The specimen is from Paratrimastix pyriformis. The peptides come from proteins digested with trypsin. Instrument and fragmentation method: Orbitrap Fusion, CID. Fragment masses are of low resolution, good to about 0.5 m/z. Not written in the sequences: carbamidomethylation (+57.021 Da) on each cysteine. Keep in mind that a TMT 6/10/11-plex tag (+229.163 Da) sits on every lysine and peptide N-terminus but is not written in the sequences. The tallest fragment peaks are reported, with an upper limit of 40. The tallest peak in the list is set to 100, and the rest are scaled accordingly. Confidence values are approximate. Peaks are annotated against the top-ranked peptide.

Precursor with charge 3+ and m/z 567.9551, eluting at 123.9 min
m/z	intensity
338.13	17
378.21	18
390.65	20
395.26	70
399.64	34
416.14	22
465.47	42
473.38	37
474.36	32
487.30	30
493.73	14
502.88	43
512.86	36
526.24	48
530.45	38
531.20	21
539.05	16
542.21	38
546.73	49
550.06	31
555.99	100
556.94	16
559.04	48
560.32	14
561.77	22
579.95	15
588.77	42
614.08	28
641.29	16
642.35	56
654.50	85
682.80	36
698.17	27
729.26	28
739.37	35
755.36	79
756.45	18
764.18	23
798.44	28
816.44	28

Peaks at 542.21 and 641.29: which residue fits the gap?
Measured gap 99.08 versus residue mass 99.07: a match to valine (V).

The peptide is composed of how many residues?
Residues: 14.

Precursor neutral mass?
1700.843 Da. Working: subtract the proton mass 1.00728 from the m/z, then multiply by 3.

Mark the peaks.
338.13  y2 +YR
395.26  y3 +G
542.21  y4 +M(+15.99)
641.29  y5 +V
698.17  y6 +G
755.36  y7 +G
378.21  y7++
487.30  y9++ +SM
642.35  b4
816.44  b6 +SS
502.88  b8++ +MG
654.50  b11++ +GVM(+15.99)
682.80  b12++ +G
798.44  b6-H2O
493.73  b8-H2O++
531.20  b9++ or y10++
756.45  y7 isotope

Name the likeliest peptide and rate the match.
LDALSSMGGVM(+15.99)GYR - 90%; alternatively LDALSSM(+15.99)GGVMGYR - 5%